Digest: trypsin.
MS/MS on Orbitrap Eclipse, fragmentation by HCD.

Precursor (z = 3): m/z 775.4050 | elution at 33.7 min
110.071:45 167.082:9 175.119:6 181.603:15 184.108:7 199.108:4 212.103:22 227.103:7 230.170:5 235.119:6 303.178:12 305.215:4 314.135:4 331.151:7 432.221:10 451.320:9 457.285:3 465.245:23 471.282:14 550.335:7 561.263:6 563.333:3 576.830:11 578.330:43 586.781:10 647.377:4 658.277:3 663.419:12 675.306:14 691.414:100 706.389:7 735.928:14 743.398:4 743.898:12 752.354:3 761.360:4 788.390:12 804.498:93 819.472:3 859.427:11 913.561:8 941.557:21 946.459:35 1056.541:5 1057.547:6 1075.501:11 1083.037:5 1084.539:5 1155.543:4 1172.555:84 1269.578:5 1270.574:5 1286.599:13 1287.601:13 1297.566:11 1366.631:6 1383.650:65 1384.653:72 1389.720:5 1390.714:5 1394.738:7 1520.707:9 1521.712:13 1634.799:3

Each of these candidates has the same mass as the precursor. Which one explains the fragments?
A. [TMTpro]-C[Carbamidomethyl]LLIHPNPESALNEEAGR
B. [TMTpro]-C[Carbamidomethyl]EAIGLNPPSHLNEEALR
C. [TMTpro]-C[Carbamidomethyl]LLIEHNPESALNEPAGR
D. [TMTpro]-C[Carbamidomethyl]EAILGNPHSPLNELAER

Answer: A
b and y ions matched in the spectrum: 21 for A, 2 for B, 7 for C and 2 for D.

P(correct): 99%
Assigned peaks: y1 175.119 | y3 303.178 | y4 432.221 | y5 561.263 | y6 675.306 | y7 788.390 | y8 859.427 | y9 946.459 | y10 1075.501 | y11 1172.555 | y11^2+ 586.781 | y12 1286.599 | y13 1383.650 | y14 1520.707 | b1 465.245 | b2 578.330 | b3 691.414 | b4 804.498 | b5 941.557 | b5^2+ 471.282 | b7^2+ 576.830 | y6-NH3 658.277 | y12-NH3 1269.578 | y13-NH3 1366.631 | a2 550.335 | a3 663.419 | a5 913.561 | int. PN-CO 184.108 | int. PE-CO 199.108 | int. PN 212.103 | int. PE 227.103 | int. HP 235.119 | int. PES 314.135 | Imm-H 110.071 | whole tag 305.215 | y12-NH3 isotope 1270.574 | y12 isotope 1287.601 | y13 isotope 1384.653 | y14 isotope 1521.712